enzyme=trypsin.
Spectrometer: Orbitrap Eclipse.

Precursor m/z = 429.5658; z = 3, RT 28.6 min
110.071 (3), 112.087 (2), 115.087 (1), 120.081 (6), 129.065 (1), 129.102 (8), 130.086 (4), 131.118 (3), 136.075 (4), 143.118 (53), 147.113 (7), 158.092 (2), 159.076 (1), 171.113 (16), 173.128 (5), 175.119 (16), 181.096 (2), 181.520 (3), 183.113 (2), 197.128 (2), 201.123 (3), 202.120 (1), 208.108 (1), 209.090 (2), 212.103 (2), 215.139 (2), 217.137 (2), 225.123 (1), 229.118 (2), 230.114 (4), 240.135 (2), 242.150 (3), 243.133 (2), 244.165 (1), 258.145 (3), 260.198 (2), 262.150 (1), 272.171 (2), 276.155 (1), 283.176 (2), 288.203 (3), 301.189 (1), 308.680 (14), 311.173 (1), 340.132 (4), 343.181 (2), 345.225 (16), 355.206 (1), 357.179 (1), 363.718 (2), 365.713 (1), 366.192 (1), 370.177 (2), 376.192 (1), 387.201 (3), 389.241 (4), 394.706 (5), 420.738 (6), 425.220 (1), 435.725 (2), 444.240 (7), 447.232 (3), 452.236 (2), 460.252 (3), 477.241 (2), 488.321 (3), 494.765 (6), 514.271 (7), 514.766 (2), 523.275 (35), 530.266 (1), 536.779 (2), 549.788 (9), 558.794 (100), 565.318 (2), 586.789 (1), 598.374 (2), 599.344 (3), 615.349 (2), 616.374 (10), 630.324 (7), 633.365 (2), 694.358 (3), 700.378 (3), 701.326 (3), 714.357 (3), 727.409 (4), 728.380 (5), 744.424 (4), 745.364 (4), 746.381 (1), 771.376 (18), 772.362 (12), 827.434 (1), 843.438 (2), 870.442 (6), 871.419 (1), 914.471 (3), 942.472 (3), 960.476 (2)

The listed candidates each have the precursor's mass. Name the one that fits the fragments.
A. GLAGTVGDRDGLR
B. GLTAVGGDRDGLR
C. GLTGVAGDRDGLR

A: GLAGTVGDRDGLR.

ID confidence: high, 99%
Interpreted peaks: imm. R-NH3 (112.09); int. AG (129.07); a2 (143.12); y1-NH3 (158.09); int. GT (159.08); b2 (171.11); int. TV-CO (173.13); y1 (175.12); int. TV-H2O (183.11); int. TV (201.12); int. AGT-H2O (212.10); int. AGT (230.11); int. GTV-H2O (240.14); b3 (242.15); int. GTV (258.15); y2 (288.20); y5 2+ (308.68); y3 (345.23); y6 2+ (366.19); y7 2+ (394.71); y8-NH3 2+ (435.73); y8 2+ (444.24); y4 (460.25); y9 2+ (494.77); y10-H2O 2+ (514.27); y10-NH3 2+ (514.77); y10 2+ (523.28); y11-H2O 2+ (549.79); y11 2+ (558.79); y6-NH3 (714.36); y7-NH3 (771.38); b9 (827.43); y8-NH3 (870.44); a10 (914.47); b10 (942.47)